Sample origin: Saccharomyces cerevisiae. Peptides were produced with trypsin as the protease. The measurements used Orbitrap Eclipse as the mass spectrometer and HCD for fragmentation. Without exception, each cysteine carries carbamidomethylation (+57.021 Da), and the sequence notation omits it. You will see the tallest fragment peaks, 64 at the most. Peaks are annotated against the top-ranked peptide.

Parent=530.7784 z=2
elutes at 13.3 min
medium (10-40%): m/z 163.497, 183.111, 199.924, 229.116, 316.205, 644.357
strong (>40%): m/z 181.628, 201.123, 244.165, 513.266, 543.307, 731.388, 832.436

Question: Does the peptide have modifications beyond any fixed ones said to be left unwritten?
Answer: No, there is none to report.

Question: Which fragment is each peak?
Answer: y(8) (832.44) | a(2) (201.12) | y(7) (731.39) | y(2) (244.17) | y(5) (543.31) | y(6) (644.36) | b(2) (229.12)

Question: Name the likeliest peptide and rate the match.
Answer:
* EVTSTVEAPK: confident, 99%

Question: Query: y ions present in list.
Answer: y2, y5, y6, y7 and y8.

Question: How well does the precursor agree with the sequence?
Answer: Computed m/z 530.7797, giving -2.4 ppm error.

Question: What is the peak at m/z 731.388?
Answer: m/z: 731.388 | Ion: y(7) | Description: the last 7 residues (STVEAPK), charge 1+

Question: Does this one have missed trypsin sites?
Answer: Zero missed sites.